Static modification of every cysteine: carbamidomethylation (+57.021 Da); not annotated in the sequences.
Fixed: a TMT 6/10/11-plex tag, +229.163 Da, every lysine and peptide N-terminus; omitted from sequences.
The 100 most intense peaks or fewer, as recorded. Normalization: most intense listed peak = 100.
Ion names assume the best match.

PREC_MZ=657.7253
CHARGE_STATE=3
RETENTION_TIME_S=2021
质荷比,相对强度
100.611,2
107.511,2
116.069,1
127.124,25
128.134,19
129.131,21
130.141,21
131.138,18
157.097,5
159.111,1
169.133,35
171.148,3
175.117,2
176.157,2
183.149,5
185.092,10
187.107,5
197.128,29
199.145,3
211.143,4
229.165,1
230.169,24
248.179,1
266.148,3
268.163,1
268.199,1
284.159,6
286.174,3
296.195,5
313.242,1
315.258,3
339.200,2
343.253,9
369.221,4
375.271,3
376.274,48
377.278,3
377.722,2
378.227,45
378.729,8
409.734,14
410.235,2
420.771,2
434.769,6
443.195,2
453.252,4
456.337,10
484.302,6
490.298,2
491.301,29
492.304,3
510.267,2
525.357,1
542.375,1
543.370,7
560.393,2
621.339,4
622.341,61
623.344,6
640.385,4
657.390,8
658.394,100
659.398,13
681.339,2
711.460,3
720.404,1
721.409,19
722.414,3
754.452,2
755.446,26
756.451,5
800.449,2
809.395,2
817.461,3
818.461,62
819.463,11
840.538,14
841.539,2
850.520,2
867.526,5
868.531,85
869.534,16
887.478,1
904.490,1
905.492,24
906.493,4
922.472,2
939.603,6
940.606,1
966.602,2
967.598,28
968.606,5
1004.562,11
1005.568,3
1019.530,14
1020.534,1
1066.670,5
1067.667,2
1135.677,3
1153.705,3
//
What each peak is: {"376.274": "y1 +K", "491.301": "y2 +D", "622.341": "y3 +M", "721.409": "y4 +V", "818.461": "y5 +P", "409.734": "y5++", "905.492": "y6 +S", "453.252": "y6++", "1004.562": "y7 +V", "343.253": "b1 +L", "456.337": "b2 +L", "543.370": "b3 +S", "755.446": "b5 +DP", "868.531": "b6 +L", "967.598": "b7 +V", "1066.670": "b8 +V", "1153.705": "b9 +S", "800.449": "y5-H2O", "887.478": "y6-H2O", "525.357": "b3-H2O", "640.385": "b4-H2O", "850.520": "b6-H2O", "315.258": "a1", "840.538": "a6", "939.603": "a7", "157.097": "SP-CO internal", "159.111": "VS-CO internal", "169.133": "PV-CO internal", "171.148": "VV-CO internal", "183.149": "PL-CO internal", "185.092": "SP internal", "187.107": "VS internal", "197.128": "PV internal", "199.145": "VV internal", "211.143": "PL internal", "266.148": "VSP-H2O internal", "268.163": "VVS-H2O internal", "284.159": "VSP internal", "286.174": "VVS internal", "443.195": "PVMD internal", "230.169": "tag ion", "127.124": "tag reporter", "128.134": "tag reporter", "129.131": "tag reporter", "130.141": "tag reporter", "131.138": "tag reporter", "377.278": "y1 iso1", "410.235": "y5++ iso1", "492.304": "y2 iso1", "623.344": "y3 iso1", "722.414": "y4 iso1", "756.451": "b5 iso1", "819.463": "y5 iso1", "841.539": "a6 iso1", "869.534": "b6 iso1", "906.493": "y6 iso1", "940.606": "a7 iso1", "968.606": "b7 iso1", "1005.568": "y7 iso1", "1067.667": "b8 iso1"}
Top candidate: LLSDPLVVSPVMDK [0.99]
Molecular formula: C84[13C]8H157N17[15N]2O25S | Calculated monoisotopic mass: 1970.1528 Da | Error: +0.7 ppm | Share of listed intensity explained: 75% | Backbone bonds with an ion: 12 of 13 | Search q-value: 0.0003 | Protein: Glutathione hydrolase (GGT5, A0A8V1AD56) | Position in protein: 280-293 | Order not fixed by the main ion series: D4-P5

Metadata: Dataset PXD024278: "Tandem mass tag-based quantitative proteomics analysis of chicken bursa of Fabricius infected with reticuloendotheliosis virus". The sample analysed here came from Gallus gallus. The proteins underwent trypsin digestion. Acquisition details: instrument Q Exactive Plus, fragmentation HCD.